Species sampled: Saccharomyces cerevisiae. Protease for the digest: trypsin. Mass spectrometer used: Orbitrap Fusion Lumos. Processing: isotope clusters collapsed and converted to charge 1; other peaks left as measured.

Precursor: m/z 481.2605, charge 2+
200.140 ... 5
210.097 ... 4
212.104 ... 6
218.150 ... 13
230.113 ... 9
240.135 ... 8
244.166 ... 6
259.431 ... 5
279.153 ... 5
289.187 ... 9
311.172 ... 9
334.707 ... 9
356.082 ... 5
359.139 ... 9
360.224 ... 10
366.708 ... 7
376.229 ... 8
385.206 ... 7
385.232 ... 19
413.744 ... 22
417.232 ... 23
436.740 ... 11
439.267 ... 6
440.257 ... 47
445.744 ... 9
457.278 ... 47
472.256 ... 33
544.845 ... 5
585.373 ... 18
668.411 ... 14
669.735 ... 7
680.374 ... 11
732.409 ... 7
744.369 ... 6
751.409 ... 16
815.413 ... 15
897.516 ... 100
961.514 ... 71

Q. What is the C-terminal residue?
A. K = lysine.

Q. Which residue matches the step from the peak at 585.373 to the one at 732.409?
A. Peak-to-peak difference 147.036; matches methionine (M) with oxidation, residue mass 147.035.

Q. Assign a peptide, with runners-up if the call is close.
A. AGTM[Oxidation]KPAAAK
ID confidence: 99%

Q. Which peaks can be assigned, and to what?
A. 200.140 -> y2-H2O | 212.104 -> b3-H2O | 218.150 -> y2 | 230.113 -> b3 | 240.135 -> internal PAA | 289.187 -> y3 | 311.172 -> internal PAAA | 334.707 -> y7-CH4SO(2+) | 359.139 -> b4-H2O | 360.224 -> y4 | 366.708 -> y7(2+) | 385.232 -> y8-CH4SO(2+) | 413.744 -> y9-CH4SO(2+) | 417.232 -> y8(2+) | 436.740 -> y9-H2O(2+) | 445.744 -> y9(2+) | 457.278 -> y5 | 472.256 -> prec-H2O(2+) | 585.373 -> y6 | 668.411 -> y7-CH4SO | 680.374 -> b8-CH4SO | 732.409 -> y7 | 744.369 -> b8 | 751.409 -> b9-CH4SO | 815.413 -> b9 | 961.514 -> prec

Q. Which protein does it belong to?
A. Pyruvate carboxylase 1 (PYC1, P11154), residues 737 to 746; number of other genes with the same peptide: 1.

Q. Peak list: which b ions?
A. b3, b8 and b9.